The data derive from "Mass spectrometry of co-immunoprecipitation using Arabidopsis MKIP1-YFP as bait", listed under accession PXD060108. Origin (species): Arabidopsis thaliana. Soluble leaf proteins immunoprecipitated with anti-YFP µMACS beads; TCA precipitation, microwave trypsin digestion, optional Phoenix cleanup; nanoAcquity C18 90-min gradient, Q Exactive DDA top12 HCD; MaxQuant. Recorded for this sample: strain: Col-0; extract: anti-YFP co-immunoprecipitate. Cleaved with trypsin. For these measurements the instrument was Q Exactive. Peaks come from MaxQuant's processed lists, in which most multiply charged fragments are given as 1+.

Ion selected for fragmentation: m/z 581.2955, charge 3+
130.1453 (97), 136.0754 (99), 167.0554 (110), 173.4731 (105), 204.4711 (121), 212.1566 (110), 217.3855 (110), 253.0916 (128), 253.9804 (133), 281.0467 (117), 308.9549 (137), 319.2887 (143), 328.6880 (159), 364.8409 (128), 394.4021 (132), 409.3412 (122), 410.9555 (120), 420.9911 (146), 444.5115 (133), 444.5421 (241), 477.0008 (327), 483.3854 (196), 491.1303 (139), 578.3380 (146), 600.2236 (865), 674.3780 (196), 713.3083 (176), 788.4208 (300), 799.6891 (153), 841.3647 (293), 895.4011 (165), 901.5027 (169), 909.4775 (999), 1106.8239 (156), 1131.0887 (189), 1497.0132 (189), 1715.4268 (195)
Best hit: AHMMEIQINGGTIAQK
Assignment confidence: strong
Also possible: n/a
Modifications: none | Formula: C73H124N22O23S2 | Mass error: -0.3 ppm | Intensity explained: 29% | Cleavages seen: 5 of 15 | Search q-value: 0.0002 | Order taken from the database: A1-E5, G10-K16
Fragment ions: 328.6880 is y7-H2O++; 600.2236 is b5+; 674.3780 is y7+; 713.3083 is b6+; 788.4208 is y8+; 841.3647 is b7+; 901.5027 is y9+